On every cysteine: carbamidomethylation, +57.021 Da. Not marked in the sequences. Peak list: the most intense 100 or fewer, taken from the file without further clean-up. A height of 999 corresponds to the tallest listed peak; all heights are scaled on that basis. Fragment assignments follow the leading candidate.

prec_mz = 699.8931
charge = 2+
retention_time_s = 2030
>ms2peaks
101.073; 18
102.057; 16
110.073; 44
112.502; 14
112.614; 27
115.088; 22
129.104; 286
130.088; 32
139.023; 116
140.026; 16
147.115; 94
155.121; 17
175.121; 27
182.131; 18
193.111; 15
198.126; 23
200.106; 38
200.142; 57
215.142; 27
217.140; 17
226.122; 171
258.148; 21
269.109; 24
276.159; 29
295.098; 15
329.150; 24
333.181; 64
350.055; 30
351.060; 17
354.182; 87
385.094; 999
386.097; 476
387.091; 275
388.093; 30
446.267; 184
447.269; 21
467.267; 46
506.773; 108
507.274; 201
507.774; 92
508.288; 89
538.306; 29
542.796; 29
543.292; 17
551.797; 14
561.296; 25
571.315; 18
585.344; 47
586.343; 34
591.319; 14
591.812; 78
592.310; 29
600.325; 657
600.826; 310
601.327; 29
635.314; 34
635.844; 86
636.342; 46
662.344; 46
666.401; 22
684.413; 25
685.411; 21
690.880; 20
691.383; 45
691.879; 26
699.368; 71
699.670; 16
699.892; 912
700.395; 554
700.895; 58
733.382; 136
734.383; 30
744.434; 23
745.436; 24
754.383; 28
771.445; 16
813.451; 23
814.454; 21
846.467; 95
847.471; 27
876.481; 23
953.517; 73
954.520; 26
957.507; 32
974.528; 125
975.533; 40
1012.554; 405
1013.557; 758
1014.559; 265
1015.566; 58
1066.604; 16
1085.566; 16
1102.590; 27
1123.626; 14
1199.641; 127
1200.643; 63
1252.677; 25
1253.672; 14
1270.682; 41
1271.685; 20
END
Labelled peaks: 147.12 is y1; 276.16 is y2; 333.18 is y3; 446.27 is y4; 561.30 is y5; 662.34 is y6; 733.38 is y7; 846.47 is y8; 974.53 is y9; 1102.59 is y10; 551.80 is y10^2; 1199.64 is y11; 600.33 is y11^2; 1270.68 is y12; 635.84 is y12^2; 200.14 is b2; 666.40 is b6; 953.52 is b9; 1066.60 is b10; 1123.63 is b11; 1252.68 is b12; 129.10 is y1-H2O; 130.09 is y1-NH3; 258.15 is y2-H2O; 957.51 is y9-NH3; 1085.57 is y10-NH3; 542.80 is y10-H2O^2; 591.32 is y11-H2O^2; 591.81 is y11-NH3^2; 182.13 is b2-H2O; 691.38 is precursor-NH3^2; 699.89 is precursor^2; 354.18 is internal-PQQ; 467.27 is internal-PQQI; 538.31 is internal-PQQIA; 101.07 is imm. Q; 102.06 is imm. E; 447.27 is y4+i; 592.31 is y11-NH3^2+i; 600.83 is y11^2+i; 601.33 is y11^2+2i; 636.34 is y12^2+i; 691.88 is precursor-NH3^2+i; 700.40 is precursor^2+i; 700.90 is precursor^2+2i; 734.38 is y7+i; 847.47 is y8+i; 954.52 is b9+i; 975.53 is y9+i; 1200.64 is y11+i; 1253.67 is b12+i; 1271.69 is y12+i
Proposed peptide: KAPQQIATDLGEK
ID confidence: 99%
Modifications: none | Calculated monoisotopic mass: 1397.7514 Da | Error: +14.4 ppm | Intensity explained: 50% | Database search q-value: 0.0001 | Protein's organism: Carnobacterium divergens | Neutral mass: 1397.772 Da

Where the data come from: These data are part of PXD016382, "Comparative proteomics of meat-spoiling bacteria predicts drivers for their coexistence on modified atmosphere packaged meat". Sample conditions: material: bacterial cells; medium: meat simulation medium; time: exponential growth phase. The proteins were cleaved with trypsin. Data were collected with HCD fragmentation on Q Exactive HF-X.